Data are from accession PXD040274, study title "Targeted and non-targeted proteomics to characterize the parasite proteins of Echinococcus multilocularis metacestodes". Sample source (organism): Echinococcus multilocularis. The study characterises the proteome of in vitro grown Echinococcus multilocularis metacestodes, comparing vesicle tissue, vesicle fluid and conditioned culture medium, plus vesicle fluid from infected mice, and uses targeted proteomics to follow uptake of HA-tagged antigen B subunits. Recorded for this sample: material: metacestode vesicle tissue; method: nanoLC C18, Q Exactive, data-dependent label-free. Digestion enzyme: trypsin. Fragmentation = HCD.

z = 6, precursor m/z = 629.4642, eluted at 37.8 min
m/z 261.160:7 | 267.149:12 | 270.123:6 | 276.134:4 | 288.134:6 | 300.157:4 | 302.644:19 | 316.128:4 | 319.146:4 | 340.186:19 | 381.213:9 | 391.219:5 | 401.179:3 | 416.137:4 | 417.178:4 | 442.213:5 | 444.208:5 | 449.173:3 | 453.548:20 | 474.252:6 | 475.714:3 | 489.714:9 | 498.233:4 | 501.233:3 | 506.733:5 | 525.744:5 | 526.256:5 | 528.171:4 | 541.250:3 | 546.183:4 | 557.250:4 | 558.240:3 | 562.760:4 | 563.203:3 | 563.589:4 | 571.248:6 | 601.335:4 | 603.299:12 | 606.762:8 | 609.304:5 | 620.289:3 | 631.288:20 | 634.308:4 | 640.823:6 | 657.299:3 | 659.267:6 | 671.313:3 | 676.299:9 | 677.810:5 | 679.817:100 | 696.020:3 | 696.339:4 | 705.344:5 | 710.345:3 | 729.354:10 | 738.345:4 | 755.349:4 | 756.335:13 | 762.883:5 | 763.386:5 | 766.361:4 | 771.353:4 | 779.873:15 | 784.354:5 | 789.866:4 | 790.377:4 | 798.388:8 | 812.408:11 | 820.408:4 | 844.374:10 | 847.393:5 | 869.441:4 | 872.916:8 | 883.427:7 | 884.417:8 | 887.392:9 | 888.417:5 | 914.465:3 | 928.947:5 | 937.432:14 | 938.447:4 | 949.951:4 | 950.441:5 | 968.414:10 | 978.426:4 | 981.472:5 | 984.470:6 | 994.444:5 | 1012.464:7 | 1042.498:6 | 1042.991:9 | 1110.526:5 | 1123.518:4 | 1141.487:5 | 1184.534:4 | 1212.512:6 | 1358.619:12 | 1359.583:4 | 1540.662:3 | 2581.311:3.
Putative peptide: FGEDNIEVFHSHFQPLEWTVPHRPDNTC[+57.0215]YAK selected as M+1
How sure: 99%
Mods: carbamidomethylation on C28
Formula: C171H240N46O50S
Calculated mass: 3769.7372 Da
Share of listed intensity explained: 52%
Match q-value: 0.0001
Species: Echinococcus multilocularis
Order not shown by the fragments: F1-D4, E7-Q14, P15-L16, P24-D25, N26-T27, Y29-K31
Annotation:
internal WT-H2O: 270.123
internal FQ: 276.134
internal WT: 288.134
b3-H2O: 316.128
internal PLE: 340.186
y3: 381.213
internal PHR: 391.219
internal EWT: 417.178
b4: 449.173
y11(3+): 453.548
y8-H2O(2+): 475.714
y4: 541.250
b5-NH3: 546.183
y9(2+): 562.760
b5: 563.203
internal PHRPD: 603.299
y10(2+): 631.288
b6-NH3: 659.267
y11-NH3(2+): 671.313
b6: 676.299
y11(2+): 679.817
y12(2+): 729.354
b18(3+): 738.345
y6: 756.335
b13-H2O(2+): 771.353
y13(2+): 779.873
b14(2+): 844.374
y14(2+): 872.916
b8-NH3: 887.392
y15(2+): 937.432
y8: 968.414
y17(2+): 1042.498
y17(2+)+i: 1042.991
y11: 1358.619